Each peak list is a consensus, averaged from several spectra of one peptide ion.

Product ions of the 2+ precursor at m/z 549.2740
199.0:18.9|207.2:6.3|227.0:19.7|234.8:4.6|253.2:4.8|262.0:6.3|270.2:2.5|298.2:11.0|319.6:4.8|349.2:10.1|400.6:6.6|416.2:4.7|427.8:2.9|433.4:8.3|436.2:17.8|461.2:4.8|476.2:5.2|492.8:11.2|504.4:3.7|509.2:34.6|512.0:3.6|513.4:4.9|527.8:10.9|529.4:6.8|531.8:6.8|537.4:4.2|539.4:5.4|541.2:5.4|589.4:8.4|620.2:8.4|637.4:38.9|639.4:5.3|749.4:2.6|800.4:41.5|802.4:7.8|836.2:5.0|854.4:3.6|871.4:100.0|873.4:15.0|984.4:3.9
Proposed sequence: LLAYQC(+57.02)SSR (confident, 99%)
Chemical formula: C46H76N14O15S; Theoretical neutral mass: 1096.5335 Da; Stretches of unproven order: S7-R9
Annotation: 227.0 b2 | 270.2 a3 | 298.2 b3 | 349.2 y3 | 400.6 y6 2+ | 436.2 y7 2+ | 461.2 b4 | 492.8 y8 2+ | 509.2 y4 | 589.4 b5 | 620.2 y5-NH3 | 637.4 y5 | 749.4 b6 | 800.4 y6 | 854.4 y7-NH3 | 871.4 y7 | 984.4 y8

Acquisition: The biological source of the sample is Danio rerio. The experiment used CID for fragmentation. Fragment masses are of low resolution, good to about 0.5 m/z.